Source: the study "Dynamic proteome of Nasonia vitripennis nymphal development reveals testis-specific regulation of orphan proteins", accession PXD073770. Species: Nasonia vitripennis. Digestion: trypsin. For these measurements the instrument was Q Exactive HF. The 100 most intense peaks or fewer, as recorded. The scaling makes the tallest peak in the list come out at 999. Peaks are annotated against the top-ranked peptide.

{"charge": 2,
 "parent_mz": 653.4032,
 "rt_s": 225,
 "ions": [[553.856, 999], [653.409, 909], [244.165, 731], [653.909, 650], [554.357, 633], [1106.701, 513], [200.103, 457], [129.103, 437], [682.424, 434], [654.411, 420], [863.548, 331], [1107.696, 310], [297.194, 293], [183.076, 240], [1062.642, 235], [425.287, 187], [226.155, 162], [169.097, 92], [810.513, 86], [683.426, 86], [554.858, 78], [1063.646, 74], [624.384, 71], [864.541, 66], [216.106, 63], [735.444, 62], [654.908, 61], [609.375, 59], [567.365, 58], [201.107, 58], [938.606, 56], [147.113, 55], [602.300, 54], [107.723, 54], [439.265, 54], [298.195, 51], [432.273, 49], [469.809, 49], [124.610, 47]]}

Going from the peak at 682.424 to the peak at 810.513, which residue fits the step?
gap=128.089; residue=lysine (K); residue mass=128.095

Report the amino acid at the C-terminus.
K = lysine.

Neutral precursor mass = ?
Applying (m/z − 1.00728) × 2 yields 1304.792 Da.

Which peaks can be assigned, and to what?
129.103 y(1)-H2O, 147.113 y(1), 169.097 int(PA), 183.076 b(2)-NH3, 200.103 b(2), 201.107 b(2) M+1, 226.155 y(2)-H2O, 244.165 y(2), 297.194 int(PAK), 298.195 int(PAK) M+1, 425.287 y(4)-H2O, 439.265 int(PAAAK), 469.809 y(9)^2, 553.856 y(11)^2, 554.357 y(11)^2 M+1, 554.858 y(11)^2 M+2, 609.375 y(12)-NH3^2, 624.384 b(6), 682.424 y(7), 683.426 y(7) M+1, 810.513 y(8), 938.606 y(9), 1062.642 b(11), 1063.646 b(11) M+1, 1106.701 y(11), 1107.696 y(11) M+1

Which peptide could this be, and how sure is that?
* AQPAKKPAAAKPK, 99%